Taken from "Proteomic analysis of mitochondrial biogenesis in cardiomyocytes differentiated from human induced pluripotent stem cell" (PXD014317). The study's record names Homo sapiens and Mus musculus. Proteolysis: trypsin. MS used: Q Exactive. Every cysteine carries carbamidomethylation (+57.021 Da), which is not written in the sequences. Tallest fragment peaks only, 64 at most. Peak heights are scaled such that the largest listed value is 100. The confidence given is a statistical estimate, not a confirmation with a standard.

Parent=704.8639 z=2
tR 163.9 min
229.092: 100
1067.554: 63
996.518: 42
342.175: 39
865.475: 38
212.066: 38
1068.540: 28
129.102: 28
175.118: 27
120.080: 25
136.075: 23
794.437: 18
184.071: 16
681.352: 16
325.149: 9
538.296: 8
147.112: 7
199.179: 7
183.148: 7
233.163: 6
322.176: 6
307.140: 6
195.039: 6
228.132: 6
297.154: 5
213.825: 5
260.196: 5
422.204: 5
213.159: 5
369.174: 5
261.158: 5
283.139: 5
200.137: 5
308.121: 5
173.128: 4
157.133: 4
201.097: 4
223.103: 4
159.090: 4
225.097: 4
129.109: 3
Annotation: {"y_1": 175.12, "y_4": 538.30, "y_5": 681.35, "y_6": 794.44, "y_7": 865.48, "y_8": 996.52, "y_9": 1067.55, "b_2": 229.09, "b_3": 342.18, "y_3-NH3": 422.20, "b_2-NH3": 212.07, "b_3-NH3": 325.15, "a_2": 201.10, "int NI-CO": 200.14, "int NI": 228.13, "immonium Y": 136.08}
Proposed peptide: NNIAMALE(me)VTYR (prob. 90%)
Chemical formula: C61H101N17O19S; Error: -3.4 ppm; Explained intensity: 68%; Bonds covered: 8 of 11; Protein match: ATP synthase peripheral stalk subunit b, mitochondrial (ATP5PB, P24539); Protein positions: 172-183; Organism: Homo sapiens; Observed mass: 1407.713 Da; Residues whose order the peaks leave open: V9-Y11